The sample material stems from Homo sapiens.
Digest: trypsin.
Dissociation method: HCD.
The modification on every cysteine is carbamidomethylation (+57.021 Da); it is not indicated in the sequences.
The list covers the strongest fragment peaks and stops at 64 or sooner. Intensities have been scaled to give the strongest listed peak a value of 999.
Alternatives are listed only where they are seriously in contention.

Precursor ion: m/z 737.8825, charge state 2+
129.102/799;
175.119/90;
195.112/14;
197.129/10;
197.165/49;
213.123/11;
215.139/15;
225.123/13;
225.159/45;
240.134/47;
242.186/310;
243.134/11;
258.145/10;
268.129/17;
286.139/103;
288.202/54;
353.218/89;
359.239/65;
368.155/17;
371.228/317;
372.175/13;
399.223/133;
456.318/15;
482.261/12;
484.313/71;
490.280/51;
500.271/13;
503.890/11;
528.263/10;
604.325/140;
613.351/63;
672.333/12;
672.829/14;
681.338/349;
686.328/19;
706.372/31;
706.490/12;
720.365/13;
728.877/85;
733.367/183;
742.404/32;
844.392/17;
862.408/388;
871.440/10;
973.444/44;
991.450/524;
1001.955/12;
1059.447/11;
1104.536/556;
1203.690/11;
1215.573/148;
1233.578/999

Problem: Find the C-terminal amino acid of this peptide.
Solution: Arginine (R).

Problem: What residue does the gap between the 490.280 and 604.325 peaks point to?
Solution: It works out to 114.045, which fits asparagine (N) (residue mass 114.043).

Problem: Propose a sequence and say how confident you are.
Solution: LKELEEENMALR
Reliability: firm, 99%

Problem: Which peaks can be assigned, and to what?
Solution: 175.119 = y1 +R; 288.202 = y2 +L; 359.239 = y3 +A; 490.280 = y4 +M; 604.325 = y5 +N; 733.367 = y6 +E; 862.408 = y7 +E; 991.450 = y8 +E; 1104.536 = y9 +L; 1233.578 = y10 +E; 681.338 = y11^2 +K; 242.186 = b2 +LK; 371.228 = b3 +E; 484.313 = b4 +L; 613.351 = b5 +E; 742.404 = b6 +E; 871.440 = b7 +E; 844.392 = y7-H2O; 973.444 = y8-H2O; 1215.573 = y10-H2O; 672.333 = y11-H2O^2; 672.829 = y11-NH3^2; 225.159 = b2-NH3; 353.218 = b3-H2O; 456.318 = a4; 728.877 = precursor-H2O^2; 215.139 = internal-EL-CO; 225.123 = internal-EL-H2O; 240.134 = internal-KE-H2O; 243.134 = internal-EL; 258.145 = internal-KE; 372.175 = internal-ELE; 500.271 = internal-KELE

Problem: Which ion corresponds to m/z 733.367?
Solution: m/z 733.367, ion y6, the last 6 residues (ENMALR), charge 1+.